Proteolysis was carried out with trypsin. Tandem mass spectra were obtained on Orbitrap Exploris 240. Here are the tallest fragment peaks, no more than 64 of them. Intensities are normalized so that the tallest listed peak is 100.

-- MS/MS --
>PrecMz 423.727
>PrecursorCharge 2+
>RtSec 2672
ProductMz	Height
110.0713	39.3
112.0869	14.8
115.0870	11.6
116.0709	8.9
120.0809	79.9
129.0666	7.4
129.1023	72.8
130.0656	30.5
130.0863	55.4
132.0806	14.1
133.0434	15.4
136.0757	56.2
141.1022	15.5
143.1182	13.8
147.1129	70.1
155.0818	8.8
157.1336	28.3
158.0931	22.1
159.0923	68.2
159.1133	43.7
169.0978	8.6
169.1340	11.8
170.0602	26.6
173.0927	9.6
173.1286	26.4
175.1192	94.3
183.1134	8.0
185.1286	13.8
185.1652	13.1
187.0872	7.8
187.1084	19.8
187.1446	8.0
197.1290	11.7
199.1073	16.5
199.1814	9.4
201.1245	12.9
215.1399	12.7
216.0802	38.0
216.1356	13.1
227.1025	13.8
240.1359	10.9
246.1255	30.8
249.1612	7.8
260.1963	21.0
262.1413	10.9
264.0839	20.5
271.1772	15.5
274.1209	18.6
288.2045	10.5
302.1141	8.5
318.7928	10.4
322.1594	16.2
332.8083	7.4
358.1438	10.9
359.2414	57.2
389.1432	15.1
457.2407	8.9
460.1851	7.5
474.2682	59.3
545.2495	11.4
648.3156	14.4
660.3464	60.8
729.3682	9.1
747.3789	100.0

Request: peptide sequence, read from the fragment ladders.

The neutral mass is 845.439 Da for the 2+ precursor at m/z 423.727.

y ions read from the C-terminal end; the starting point is water plus a proton (19.018):
y1 175.1192: +156.1014 = R
y2 288.2045: +113.0853 = L/I
y3 359.2414: +71.0369 = A
y4 474.2682: +115.0268 = D
y5 660.3464: +186.0782 = W
y6 747.3789: +87.0325 = S
Mass difference, last y ion to MH+: 99.07 = V

Answer: the peptide is VSWDALR, with calculated mass 845.440 Da. Note that the steps do not separate L from I.

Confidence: 99%
Peak annotations: 112.09 -> immonium R-NH3, 158.09 -> y1-NH3+, 159.09 -> immonium W, 159.11 -> a2+, 169.10 -> b2-H2O+, 175.12 -> y1+, 187.11 -> b2+, 271.18 -> y2-NH3+, 288.20 -> y2+, 359.24 -> y3+, 389.14 -> internal-SWD, 457.24 -> y4-NH3+, 460.19 -> internal-SWDA, 474.27 -> y4+, 660.35 -> y5+, 729.37 -> y6-H2O+, 747.38 -> y6+